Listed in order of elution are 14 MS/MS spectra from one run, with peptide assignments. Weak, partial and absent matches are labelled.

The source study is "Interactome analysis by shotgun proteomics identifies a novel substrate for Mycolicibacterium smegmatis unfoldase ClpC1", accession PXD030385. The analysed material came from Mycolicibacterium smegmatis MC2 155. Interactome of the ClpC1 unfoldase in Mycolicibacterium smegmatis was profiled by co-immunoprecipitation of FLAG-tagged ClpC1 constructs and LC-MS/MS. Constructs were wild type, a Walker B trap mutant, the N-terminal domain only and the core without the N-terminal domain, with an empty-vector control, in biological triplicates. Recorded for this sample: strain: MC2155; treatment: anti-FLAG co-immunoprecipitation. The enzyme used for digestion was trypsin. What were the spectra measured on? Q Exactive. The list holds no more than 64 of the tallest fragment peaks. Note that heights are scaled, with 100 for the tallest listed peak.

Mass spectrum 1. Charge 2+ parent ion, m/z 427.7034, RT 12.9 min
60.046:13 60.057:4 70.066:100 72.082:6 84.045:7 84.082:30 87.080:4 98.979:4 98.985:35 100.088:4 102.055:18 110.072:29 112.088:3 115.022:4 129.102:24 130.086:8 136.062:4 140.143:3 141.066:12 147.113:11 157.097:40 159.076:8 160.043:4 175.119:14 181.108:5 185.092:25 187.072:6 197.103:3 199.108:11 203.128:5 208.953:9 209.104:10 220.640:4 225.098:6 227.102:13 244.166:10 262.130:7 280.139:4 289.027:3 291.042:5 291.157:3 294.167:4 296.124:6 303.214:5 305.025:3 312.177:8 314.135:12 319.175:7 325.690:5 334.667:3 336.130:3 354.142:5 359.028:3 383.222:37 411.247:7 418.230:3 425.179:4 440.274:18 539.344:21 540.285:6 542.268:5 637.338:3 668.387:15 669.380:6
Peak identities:
70.066	P immonium
84.082	K-NH3 immonium
110.072	H immonium
129.102	y1-H2O
102.055	E immonium
60.046	S immonium
147.113	y1
244.166	y2
130.086	y1-NH3
159.076	a2
84.045	E-H2O immonium
187.072	b2
354.142	ESH internal
425.179	SHEA internal
336.130	ESH-H2O internal
291.157	y5(2+)
Candidate: GESHEAPK
Probability correct: 0.35
Other candidates: other (0.65)
Measured neutral mass: 853.392 Da
Likely also present: SPEVHRK (2+, m/z 426.74): b2 185.092, y2 303.214, b3 314.135, y3 440.274, y4 539.344, y5 668.387

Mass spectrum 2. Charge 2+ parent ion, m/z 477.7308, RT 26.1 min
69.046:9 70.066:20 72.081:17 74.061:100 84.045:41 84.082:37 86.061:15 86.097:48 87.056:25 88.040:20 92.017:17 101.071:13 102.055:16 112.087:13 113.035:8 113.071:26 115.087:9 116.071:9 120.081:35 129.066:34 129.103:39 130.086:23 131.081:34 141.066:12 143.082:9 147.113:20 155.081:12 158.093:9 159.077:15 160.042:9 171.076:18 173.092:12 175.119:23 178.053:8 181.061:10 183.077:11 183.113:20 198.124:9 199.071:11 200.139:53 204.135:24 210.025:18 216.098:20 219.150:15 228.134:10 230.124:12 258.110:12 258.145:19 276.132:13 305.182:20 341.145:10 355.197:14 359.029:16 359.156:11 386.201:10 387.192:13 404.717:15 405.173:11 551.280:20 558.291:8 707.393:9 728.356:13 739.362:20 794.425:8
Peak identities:
74.061	a1
84.045	E-H2O immonium
129.103	y1-H2O
84.082	K-NH3 immonium
120.081	F immonium
87.056	N immonium
130.086	y1-NH3
216.098	b2
739.362	y6
551.280	y4
147.113	y1
258.145	y2-H2O
102.055	E immonium
387.192	y3-NH3
101.071	Q immonium
199.071	b2-NH3
386.201	y3-H2O
Candidate: TNSTFQEK
Probability correct: 0.40
Other candidates: other (0.60)
Measured neutral mass: 953.447 Da

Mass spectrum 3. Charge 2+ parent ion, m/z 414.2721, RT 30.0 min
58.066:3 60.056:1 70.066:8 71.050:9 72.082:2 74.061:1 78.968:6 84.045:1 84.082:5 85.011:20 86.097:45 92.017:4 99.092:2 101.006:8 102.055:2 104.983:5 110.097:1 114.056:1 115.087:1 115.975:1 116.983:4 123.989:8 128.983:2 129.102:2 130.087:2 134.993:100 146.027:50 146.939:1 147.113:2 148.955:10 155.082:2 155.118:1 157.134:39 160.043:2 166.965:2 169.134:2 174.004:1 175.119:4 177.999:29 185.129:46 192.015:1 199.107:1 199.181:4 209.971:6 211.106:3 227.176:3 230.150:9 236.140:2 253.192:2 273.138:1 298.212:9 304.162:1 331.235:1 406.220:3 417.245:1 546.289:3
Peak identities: no ion series assigned
Candidate: unidentified
Measured neutral mass: 826.530 Da

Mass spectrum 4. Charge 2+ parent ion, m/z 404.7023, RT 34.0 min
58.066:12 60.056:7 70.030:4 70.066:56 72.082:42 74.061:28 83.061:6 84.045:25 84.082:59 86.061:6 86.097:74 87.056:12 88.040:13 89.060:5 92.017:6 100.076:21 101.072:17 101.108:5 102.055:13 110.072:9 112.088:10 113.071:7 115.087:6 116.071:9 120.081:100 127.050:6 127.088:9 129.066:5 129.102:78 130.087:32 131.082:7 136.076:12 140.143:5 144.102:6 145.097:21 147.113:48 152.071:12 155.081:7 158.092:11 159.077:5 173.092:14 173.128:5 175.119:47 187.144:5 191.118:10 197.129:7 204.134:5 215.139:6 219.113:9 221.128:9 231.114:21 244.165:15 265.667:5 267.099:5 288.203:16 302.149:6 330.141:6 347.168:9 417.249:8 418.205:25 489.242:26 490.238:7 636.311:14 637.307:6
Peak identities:
120.081	F immonium
175.119	y1
74.061	T immonium
489.242	y5
418.205	y4
145.097	a2
173.092	b2
636.311	y6
88.040	D immonium
158.092	y1-NH3
112.088	R-NH3 immonium
347.168	y3
155.081	b2-H2O
302.149	b3-H2O
330.141	y3-NH3
Candidate: ATFAAGDR
Probability correct: 0.90
Monoisotopic mass: 807.3875 Da; Precursor error: +3.1 ppm; Measured neutral mass: 807.390 Da

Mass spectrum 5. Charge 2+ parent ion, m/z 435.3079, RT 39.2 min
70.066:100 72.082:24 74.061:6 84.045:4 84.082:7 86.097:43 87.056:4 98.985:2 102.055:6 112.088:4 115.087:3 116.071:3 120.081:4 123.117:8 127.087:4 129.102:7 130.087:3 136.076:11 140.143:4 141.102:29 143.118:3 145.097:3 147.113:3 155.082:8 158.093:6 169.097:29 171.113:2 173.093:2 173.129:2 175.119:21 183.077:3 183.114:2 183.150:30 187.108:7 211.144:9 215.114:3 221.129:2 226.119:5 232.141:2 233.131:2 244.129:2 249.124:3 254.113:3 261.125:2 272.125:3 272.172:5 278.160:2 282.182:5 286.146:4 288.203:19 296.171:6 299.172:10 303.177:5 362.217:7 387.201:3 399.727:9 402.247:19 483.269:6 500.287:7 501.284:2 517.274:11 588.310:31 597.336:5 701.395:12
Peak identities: no ion series assigned
Candidate: unassigned
Measured neutral mass: 868.601 Da
Part of the spectrum fits: APIADVAGR (2+, m/z 435.25): b2 169.097, y1 175.119, y2 232.141, b3 282.182, y3 303.177, y4 402.247, y5 517.274, y6 588.310, y7 701.395

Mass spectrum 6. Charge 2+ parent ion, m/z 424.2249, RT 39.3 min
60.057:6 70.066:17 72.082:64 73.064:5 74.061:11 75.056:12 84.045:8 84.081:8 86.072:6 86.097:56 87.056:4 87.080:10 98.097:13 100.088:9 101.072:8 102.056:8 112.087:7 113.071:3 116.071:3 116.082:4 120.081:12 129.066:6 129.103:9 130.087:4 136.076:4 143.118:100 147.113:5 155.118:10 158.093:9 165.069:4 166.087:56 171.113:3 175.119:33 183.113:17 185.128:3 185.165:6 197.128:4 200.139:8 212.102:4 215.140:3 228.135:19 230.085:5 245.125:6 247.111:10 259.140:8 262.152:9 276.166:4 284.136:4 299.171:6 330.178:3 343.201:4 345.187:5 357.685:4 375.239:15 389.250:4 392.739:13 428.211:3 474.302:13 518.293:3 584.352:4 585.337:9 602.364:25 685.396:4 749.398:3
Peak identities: no ion series assigned
Candidate: no peptide assigned
Measured neutral mass: 846.435 Da

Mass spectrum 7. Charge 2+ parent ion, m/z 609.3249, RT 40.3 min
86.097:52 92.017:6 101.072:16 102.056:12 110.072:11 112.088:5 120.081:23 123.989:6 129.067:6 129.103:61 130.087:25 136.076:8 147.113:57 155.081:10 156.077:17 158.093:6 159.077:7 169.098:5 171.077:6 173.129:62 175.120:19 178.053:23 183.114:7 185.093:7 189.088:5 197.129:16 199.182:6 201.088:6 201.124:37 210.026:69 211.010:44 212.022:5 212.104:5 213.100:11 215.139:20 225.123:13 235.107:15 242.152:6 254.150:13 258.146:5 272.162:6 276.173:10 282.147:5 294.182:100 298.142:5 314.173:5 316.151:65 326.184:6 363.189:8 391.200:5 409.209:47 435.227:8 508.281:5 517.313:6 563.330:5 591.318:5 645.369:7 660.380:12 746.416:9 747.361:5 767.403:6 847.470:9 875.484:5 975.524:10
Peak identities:
86.097	L/I immonium
215.139	a2
175.120	y1
101.072	Q immonium
225.123	b2-H2O
102.056	a1
975.524	y10
847.470	y8
746.416	y7
645.369	y6
158.093	y1-NH3
517.313	y5
272.162	a3
112.088	R-NH3 immonium
282.147	b3-H2O
Candidate: ELGATTQAAVTR
Probability correct: 0.85
Other candidates: other (0.15)
Monoisotopic mass: 1216.6412 Da; Precursor error: -4.9 ppm; Measured neutral mass: 1216.635 Da

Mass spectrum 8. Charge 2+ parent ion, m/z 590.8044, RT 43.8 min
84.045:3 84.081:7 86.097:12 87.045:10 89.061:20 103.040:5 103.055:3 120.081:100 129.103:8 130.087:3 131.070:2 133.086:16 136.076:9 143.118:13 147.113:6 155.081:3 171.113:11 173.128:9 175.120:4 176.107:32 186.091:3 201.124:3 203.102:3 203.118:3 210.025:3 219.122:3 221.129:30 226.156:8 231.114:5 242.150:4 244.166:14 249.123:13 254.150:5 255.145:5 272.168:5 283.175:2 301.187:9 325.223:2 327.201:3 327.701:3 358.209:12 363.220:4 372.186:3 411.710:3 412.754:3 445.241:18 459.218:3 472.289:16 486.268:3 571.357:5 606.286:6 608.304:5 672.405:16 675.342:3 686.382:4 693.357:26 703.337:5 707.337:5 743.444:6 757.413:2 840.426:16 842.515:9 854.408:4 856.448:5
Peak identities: no ion series assigned
Candidate: no confident match
Measured neutral mass: 1179.594 Da

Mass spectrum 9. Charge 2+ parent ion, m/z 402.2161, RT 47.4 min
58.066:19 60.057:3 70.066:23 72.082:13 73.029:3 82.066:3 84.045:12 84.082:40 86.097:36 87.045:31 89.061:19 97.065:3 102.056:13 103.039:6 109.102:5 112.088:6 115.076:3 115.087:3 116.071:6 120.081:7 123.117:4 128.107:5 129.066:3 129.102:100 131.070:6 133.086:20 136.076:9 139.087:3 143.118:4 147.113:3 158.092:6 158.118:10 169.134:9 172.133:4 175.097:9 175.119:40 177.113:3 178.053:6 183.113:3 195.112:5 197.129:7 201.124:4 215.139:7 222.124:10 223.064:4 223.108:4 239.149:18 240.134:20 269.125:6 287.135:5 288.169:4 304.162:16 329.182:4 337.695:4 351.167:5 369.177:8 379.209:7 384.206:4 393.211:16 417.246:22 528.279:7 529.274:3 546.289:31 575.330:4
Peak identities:
175.119	y1
86.097	L/I immonium
546.289	y4
417.246	y3
240.134	b3-H2O
393.211	prec-H2O(2+)
102.056	E immonium
84.045	E-H2O immonium
369.177	b4-H2O
528.279	y4-H2O
158.092	y1-NH3
112.088	R-NH3 immonium
201.124	b2
183.113	b2-H2O
Candidate: LSGEEIR
Probability correct: 0.55
Other candidates: other (0.45)
Measured neutral mass: 802.418 Da

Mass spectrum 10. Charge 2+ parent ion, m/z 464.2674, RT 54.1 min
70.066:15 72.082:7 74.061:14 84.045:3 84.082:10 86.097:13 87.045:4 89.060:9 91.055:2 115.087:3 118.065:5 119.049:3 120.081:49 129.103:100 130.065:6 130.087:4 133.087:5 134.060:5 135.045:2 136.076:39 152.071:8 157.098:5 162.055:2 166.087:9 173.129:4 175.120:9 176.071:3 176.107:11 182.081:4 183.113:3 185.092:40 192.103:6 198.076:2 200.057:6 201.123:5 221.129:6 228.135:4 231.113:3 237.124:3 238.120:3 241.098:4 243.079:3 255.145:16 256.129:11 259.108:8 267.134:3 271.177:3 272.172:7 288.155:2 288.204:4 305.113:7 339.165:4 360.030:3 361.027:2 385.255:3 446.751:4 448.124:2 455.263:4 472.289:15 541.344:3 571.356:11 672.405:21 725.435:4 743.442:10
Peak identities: no ion series assigned
Candidate: no peptide assigned
Measured neutral mass: 926.520 Da

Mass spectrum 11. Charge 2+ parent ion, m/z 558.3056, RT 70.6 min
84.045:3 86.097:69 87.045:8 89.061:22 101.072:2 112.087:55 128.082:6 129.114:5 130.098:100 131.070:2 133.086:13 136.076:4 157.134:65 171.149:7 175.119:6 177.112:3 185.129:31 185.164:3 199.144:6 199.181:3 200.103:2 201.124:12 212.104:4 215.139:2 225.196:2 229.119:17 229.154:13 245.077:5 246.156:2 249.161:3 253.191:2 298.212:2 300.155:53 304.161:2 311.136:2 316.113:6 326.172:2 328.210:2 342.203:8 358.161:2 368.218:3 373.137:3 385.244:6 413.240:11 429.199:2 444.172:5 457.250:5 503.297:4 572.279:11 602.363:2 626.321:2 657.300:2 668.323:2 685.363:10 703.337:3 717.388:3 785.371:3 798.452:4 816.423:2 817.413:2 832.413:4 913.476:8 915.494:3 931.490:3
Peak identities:
86.097	L/I immonium
157.134	a2
112.087	R-NH3 immonium
185.129	b2
913.476	y9-H2O
175.119	y1
129.114	R immonium
832.413	y8
503.297	y5
931.490	y9
717.388	y7
602.363	y6
429.199	VDDV internal
Candidate: ALVDDVAASVR
Probability correct: 0.60
Other candidates: other (0.40)
Measured neutral mass: 1114.597 Da

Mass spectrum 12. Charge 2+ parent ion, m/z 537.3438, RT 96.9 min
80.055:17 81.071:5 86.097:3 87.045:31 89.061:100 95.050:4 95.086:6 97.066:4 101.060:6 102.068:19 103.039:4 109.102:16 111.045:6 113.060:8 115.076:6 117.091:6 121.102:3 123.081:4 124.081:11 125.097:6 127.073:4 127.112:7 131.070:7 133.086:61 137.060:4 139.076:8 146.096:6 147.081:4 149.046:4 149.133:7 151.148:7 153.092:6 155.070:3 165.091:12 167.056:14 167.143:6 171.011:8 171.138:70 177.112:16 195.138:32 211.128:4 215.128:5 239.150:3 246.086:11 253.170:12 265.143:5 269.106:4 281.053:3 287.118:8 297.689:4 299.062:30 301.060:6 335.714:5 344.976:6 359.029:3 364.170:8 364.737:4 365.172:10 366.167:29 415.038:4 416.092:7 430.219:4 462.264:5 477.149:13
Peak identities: no ion series assigned
Candidate: not identified
Measured neutral mass: 1072.673 Da

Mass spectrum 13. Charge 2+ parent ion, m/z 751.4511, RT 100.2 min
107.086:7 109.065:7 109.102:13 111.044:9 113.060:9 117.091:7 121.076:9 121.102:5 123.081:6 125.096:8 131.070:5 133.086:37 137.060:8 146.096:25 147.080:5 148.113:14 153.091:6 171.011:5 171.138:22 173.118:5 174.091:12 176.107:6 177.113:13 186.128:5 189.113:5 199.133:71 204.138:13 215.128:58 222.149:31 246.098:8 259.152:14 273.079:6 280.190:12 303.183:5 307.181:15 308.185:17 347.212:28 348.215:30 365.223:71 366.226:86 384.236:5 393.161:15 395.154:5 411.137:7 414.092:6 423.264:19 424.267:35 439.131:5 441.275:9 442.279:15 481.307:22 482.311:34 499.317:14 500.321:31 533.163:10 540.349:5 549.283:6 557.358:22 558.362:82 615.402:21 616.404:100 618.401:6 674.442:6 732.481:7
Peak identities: no ion series assigned
Candidate: none found
Measured neutral mass: 1500.888 Da

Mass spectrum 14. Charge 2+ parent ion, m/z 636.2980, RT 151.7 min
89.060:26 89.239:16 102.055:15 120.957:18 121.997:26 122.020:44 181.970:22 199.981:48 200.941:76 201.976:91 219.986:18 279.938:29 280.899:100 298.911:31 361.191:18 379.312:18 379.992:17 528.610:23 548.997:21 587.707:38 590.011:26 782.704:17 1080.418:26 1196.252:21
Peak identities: no ion series assigned
Candidate: no reliable match
Measured neutral mass: 1270.581 Da